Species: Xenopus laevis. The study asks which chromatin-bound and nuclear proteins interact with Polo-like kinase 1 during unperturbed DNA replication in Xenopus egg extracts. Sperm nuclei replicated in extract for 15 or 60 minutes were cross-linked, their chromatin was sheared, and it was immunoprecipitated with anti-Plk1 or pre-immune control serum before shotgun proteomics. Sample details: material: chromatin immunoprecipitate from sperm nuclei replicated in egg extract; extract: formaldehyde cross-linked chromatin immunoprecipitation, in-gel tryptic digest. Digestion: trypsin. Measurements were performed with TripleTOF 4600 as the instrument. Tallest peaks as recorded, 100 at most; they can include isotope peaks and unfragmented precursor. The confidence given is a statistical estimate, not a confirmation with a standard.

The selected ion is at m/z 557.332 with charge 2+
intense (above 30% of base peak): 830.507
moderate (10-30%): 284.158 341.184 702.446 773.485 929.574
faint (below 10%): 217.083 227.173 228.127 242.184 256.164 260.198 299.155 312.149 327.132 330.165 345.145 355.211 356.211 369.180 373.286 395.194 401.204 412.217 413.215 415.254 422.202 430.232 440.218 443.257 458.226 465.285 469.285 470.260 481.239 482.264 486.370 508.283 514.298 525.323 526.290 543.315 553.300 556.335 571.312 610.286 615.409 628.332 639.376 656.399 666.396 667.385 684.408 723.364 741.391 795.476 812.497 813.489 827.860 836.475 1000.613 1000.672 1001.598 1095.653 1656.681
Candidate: [Acetyl]-AAVGASELLLK
Est. probability: 0.99
PTMs: acetylation on the N-terminus; Calculated monoisotopic mass: 1112.6441 Da; Share of listed intensity explained: 72%; Cleavages seen: 9 of 10; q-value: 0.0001; Stretches of unproven order: L10-K11
Ion assignments: 217.083 [int(SE)] | 256.164 [a3+] | 260.198 [y2+] | 284.158 [b3+] | 341.184 [b4+] | 345.145 [int(GASE)] | 373.286 [y3+] | 401.204 [int(ASEL)] | 412.217 [b5+] | 443.257 [int(SELL)] | 465.285 [y9++] | 481.239 [b6-H2O+] | 486.370 [y4+] | 610.286 [b7-H2O+] | 615.409 [y5+] | 702.446 [y6+] | 723.364 [b8-H2O+] | 741.391 [b8+] | 773.485 [y7+] | 812.497 [y8-H2O+] | 813.489 [y8-NH3+] | 830.507 [y8+] | 929.574 [y9+] | 1000.613 [y10+]